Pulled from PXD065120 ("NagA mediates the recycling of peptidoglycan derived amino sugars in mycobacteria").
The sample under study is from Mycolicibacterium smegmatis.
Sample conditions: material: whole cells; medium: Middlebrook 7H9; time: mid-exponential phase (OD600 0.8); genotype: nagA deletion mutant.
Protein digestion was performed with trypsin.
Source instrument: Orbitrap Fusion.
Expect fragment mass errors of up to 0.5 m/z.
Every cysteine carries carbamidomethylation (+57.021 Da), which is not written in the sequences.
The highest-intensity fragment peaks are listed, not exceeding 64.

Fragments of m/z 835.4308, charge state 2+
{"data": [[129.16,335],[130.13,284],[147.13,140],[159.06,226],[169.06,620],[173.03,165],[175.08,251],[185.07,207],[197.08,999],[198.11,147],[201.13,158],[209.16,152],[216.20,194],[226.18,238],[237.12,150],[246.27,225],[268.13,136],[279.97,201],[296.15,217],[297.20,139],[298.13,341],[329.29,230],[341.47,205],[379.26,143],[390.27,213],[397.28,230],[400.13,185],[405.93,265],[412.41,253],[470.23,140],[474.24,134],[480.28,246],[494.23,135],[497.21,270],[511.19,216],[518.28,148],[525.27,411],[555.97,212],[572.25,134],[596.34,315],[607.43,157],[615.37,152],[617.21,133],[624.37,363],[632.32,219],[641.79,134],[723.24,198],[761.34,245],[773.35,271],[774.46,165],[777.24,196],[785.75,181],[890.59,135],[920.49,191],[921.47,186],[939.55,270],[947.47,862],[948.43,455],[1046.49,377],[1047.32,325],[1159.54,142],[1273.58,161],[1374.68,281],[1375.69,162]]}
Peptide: VPVTNLVGEENQGWK
Confidence: 0.99
Other candidates: none found
Molecular formula: C74H116N20O24 | Calculated monoisotopic mass: 1668.8471 Da | Precursor mass error: -0.1 ppm | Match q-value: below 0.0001 | Protein: Acyl-CoA dehydrogenase (MSMEG_5906, A0R4P4) | Neutral mass: 1668.847 Da | Residues whose order the peaks leave open: V1-P2, G8-E9, G13-W14
Annotation: 197.08 b2; 947.47 y8; 169.06 a2; 948.43 y8 13C; 1046.49 y9; 624.37 b6; 129.16 y1-H2O; 596.34 a6; 1374.68 y12; 761.34 y6; 397.28 b4; 159.06 imm(W); 632.32 y5; 296.15 b3; 511.19 b5; 390.27 y3; 1375.69 y12 13C; 1273.58 y11; 607.43 b6-NH3; 615.37 y5-NH3; 518.28 y4; 379.26 b4-H2O; 1159.54 y10; 147.13 y1; 268.13 a3; 494.23 b5-NH3; 474.24 y8^2